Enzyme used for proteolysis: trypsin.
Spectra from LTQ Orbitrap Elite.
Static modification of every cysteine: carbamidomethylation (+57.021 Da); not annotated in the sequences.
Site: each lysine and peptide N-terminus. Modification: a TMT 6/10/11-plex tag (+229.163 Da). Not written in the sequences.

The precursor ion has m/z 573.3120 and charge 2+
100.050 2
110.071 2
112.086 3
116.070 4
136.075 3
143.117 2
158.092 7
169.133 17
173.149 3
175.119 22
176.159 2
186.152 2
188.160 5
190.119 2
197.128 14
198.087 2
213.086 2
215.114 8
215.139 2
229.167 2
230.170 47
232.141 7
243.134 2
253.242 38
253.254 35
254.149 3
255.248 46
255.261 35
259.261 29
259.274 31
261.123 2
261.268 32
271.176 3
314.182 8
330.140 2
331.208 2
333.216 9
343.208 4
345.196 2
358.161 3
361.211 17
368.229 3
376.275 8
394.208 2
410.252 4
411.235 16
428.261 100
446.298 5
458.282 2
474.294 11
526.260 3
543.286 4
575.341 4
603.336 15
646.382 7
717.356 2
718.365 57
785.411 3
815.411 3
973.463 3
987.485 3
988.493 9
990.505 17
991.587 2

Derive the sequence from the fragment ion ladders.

From precursor m/z 573.3120 and charge 2+, the neutral mass comes to 1144.609 Da.

y ladder (C-terminus first), start = water + proton (19.018):
y1 175.119: +156.101 = R
y2 232.141: +57.022 = G
y3 331.208: +99.067 = V
y4 428.261: +97.053 = P
y5 543.286: +115.025 = D
y7 785.411: +242.125 = maybe E + L/I; order not shown
The whole peptide (MH+) lies 360.21 above the last y ion, matching M with the terminal +229.16

Series: b; read from: N-terminus; start: a proton (1.007):
b1 361.211: +360.204 = M with the terminal +229.16
b2 474.294: +113.083 = L/I
b3 603.336: +129.042 = E
b4 718.365: +115.029 = D
b5 815.411: +97.046 = P
Last b ion to whole peptide (MH+, less water): 312.20 = a mass that would fit R + R

Sequence matched: MLEDPVGR (theoretical mass 1144.611 Da). Telling L from I takes more than these masses.

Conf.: 99%
Fragment ions: 112.086 = immonium R-NH3, 158.092 = y1-NH3, 169.133 = int(PV-CO), 175.119 = y1, 197.128 = int(PV), 213.086 = int(DP), 215.114 = y2-NH3, 215.139 = int(LE-CO), 230.170 = intact tag, 232.141 = y2, 243.134 = int(LE), 254.149 = int(PVG), 314.182 = y3-NH3, 331.208 = y3, 333.216 = a1, 358.161 = int(LED), 361.211 = b1, 410.252 = y4-H2O, 411.235 = y4-NH3, 428.261 = y4, 446.298 = a2, 474.294 = b2, 526.260 = y5-NH3, 543.286 = y5, 575.341 = a3, 603.336 = b3, 718.365 = b4, 785.411 = y7, 815.411 = b5